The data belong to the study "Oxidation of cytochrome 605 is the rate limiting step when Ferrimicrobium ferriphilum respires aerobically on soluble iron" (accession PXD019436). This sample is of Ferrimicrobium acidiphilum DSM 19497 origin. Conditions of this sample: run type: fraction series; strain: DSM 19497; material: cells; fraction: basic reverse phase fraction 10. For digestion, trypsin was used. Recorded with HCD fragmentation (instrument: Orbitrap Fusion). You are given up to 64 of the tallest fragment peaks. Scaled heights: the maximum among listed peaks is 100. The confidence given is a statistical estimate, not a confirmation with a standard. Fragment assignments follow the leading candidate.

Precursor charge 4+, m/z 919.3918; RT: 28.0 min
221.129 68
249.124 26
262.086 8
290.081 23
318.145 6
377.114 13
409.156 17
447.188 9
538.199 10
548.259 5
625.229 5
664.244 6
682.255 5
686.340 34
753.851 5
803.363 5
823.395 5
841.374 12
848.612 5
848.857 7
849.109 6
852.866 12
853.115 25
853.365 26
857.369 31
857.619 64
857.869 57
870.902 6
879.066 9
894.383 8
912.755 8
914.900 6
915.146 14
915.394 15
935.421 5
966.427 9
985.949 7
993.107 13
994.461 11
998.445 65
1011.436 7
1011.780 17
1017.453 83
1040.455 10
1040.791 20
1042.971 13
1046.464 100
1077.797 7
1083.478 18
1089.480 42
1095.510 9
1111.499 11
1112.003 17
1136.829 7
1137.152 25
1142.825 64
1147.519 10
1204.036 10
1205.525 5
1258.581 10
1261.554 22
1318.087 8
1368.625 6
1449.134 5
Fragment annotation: 1046.46 -> y(27)^3+, 1017.45 -> y(26)^3+, 221.13 -> a(2), 998.45 -> y(25)^3+, 1142.83 -> y(29)^3+, 857.62 -> y(29)^4+ isotope, 857.87 -> y(29)^4+ 2nd isotope, 1089.48 -> y(28)^3+, 686.34 -> y(5), 857.37 -> y(29)^4+, 249.12 -> b(2), 290.08 -> int(C(cam)Q(deam)), 1261.55 -> y(21)^2+, 1112.00 -> y(18)^2+ isotope, 409.16 -> b(3), 915.39 -> precursor-17^4+ isotope, 915.15 -> precursor-17^4+, 1042.97 -> y(17)^2+, 377.11 -> int(C(cam)Q(deam)S), 841.37 -> y(21)^3+, 1111.50 -> y(18)^2+, 994.46 -> y(8), 538.20 -> b(4), 1204.04 -> y(20)^2+, 1258.58 -> y(10), 879.07 -> y(22)^3+, 1095.51 -> y(9), 262.09 -> int(C(cam)T), 912.76 -> y(23)^3+, 1318.09 -> y(22)^2+, 985.95 -> y(16)^2+, 870.90 -> y(14)^2+, 914.90 -> precursor-18^4+, 664.24 -> b(6)-18, 1368.63 -> y(23)^2+, 935.42 -> y(15)^2+, 625.23 -> b(5), 753.85 -> y(12)^2+, 548.26 -> y(9)^2+, 823.40 -> y(6), 682.26 -> b(6)
Match: TFC(cam)Q(deam)SGPC(cam)TIN(deam)NAHNTESFTFYTGNHPHNYR (probable, 85%) or TFC(cam)Q(deam)SGPC(cam)TINN(deam)AHNTESFTFYTGNHPHNYR (unlikely, 15%)
Too few site-determining ions to place the modification firmly.
Elemental formula: C158H220N46O53S2 | Theoretical neutral mass: 3673.5375 Da | Cleavages seen: 20 of 30 | Protein match: Uncharacterized protein (FEAC_24950, A0A0D8FU75)